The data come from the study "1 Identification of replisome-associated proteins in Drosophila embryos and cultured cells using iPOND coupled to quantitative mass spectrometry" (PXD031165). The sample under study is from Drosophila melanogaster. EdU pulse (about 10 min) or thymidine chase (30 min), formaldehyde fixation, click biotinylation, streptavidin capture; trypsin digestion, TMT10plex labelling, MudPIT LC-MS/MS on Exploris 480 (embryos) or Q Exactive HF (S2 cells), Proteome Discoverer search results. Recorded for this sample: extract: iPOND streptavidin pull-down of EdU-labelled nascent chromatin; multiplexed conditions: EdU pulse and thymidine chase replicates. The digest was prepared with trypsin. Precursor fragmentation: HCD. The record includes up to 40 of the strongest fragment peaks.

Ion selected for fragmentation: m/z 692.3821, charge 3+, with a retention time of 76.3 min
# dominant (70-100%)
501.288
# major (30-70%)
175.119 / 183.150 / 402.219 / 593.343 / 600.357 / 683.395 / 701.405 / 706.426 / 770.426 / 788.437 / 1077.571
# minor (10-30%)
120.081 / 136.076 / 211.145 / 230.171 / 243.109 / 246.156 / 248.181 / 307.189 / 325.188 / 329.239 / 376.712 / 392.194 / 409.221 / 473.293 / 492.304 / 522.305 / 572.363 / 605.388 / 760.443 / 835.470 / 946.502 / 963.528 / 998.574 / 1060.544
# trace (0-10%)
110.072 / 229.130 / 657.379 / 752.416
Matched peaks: 136.076 is imm(Y), 175.119 is y1, 183.150 is internal PL-CO, 211.145 is internal PL, 229.130 is y2-NH3, 230.171 is cleaved tag, 243.109 is internal NQ, 246.156 is y2, 325.188 is internal PLN, 392.194 is y3-NH3, 402.219 is b2, 409.221 is y3, 473.293 is a3, 501.288 is b3, 522.305 is y4, 572.363 is a4, 593.343 is y5, 600.357 is b4, 683.395 is b5-H2O, 701.405 is b5, 706.426 is y6, 760.443 is a6, 770.426 is b6-H2O, 788.437 is b6, 835.470 is y7, 946.502 is y8-NH3, 963.528 is y8, 998.574 is b8, 1060.544 is y9-NH3, 1077.571 is y9
Peptide: [TMT6plex]-GDVVTSPLNQELAIYAR (secure, 99%)
Modifications: a TMT 6/10/11-plex tag on the N-terminus; Elemental formula: C89[13C]4H152N23[15N]O29; Calculated mass: 2074.1262 Da; Explained intensity: 88%; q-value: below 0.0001; Neutral mass: 2074.124 Da